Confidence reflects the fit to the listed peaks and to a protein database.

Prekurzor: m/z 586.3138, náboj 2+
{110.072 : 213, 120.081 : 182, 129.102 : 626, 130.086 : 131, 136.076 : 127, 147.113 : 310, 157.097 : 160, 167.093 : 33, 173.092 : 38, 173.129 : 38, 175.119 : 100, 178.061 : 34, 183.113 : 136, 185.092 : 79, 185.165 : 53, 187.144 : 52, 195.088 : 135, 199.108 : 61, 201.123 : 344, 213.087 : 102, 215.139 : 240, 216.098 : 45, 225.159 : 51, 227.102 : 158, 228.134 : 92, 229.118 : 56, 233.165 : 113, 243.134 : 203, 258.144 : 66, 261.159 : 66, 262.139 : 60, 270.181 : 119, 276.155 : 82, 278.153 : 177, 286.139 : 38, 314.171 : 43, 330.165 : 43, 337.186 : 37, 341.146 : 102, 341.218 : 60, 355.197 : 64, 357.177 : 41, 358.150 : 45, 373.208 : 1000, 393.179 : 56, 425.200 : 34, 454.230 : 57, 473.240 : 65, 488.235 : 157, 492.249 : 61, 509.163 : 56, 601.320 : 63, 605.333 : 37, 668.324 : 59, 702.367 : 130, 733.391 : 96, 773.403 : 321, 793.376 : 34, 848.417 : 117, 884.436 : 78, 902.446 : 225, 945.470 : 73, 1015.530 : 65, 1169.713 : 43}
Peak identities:
m/z 147.113: y_1+
m/z 276.155: y_2+
m/z 373.208: y_3+
m/z 488.235: y_4+
m/z 601.320: y_5+
m/z 702.367: y_6+
m/z 773.403: y_7+
m/z 902.446: y_8+
m/z 1015.530: y_9+
m/z 157.097: b_2+
m/z 270.181: b_3+
m/z 130.086: y_1-NH3+
m/z 258.144: y_2-H2O+
m/z 355.197: y_3-H2O+
m/z 884.436: y_8-H2O+
m/z 129.102: a_2+
m/z 173.092: internal AT
m/z 185.092: internal DP-CO
m/z 187.144: internal TL-CO
m/z 199.108: internal PE-CO
m/z 201.123: internal LD-CO
m/z 213.087: internal DP
m/z 215.139: internal TL
m/z 227.102: internal PE
m/z 229.118: internal LD
m/z 243.134: internal IE
m/z 314.171: internal IEA
m/z 330.165: internal TLD
Top candidate: GVIEATLDPEK
Match confidence: 0.99
Next best: nothing close
Modifications: none | Precursor mass error: -0.1 ppm | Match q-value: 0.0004 | Neutral mass: 1170.613 Da | Cleavage: one end was not made by the enzyme | Residues the ladder does not order: G1-V2

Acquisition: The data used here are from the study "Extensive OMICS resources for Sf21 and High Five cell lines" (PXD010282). Species listed for the study: Spodoptera frugiperda and Trichoplusia ni. Peptides were generated by digestion with trypsin. Fragment m/z values are singly charged equivalents where a charge could be assigned, and as recorded otherwise.